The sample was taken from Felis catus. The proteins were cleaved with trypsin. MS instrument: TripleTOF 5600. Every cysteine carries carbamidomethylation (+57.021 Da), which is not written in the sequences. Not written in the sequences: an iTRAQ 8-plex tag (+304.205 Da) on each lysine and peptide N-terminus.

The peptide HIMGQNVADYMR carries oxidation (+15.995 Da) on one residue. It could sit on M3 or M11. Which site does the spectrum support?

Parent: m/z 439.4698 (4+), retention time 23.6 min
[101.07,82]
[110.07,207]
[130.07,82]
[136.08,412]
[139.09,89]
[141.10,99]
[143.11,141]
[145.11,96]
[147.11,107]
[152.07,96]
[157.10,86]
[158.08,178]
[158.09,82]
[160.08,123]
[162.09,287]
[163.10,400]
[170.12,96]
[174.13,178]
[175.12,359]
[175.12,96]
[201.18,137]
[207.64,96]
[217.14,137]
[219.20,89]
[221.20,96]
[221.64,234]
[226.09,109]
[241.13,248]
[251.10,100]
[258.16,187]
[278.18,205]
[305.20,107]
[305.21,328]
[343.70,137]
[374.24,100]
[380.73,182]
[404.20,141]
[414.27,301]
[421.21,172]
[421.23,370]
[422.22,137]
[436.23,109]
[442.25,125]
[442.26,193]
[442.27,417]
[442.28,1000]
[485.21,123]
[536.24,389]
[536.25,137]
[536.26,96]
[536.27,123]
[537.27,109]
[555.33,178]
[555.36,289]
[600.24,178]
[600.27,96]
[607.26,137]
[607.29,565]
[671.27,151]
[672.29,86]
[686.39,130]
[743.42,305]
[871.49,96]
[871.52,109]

With the modification on M11 there is a fit to y4+ at 600.24, y5+ at 671.27 and b4+ at 743.42; with it on M3 there is not. The modification is located at M11, i.e. HIMGQNVADYM[Oxidation]R.

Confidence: 0.99
Annotation:
* 442.27 = b1+
* 136.08 = immonium Y
* 536.24 = y4-CH4SO+
* 175.12 = y1+
* 743.42 = b4+
* 414.27 = a1+
* 555.36 = b2+
* 221.64 = b1++
* 110.07 = immonium H
* 278.18 = b2++
* 600.24 = y4+
* 671.27 = y5+
* 343.70 = b3++
* 686.39 = b3+
* 485.21 = y3+
* 436.23 = b5++
* 101.07 = immonium Q
* 158.09 = y1-NH3+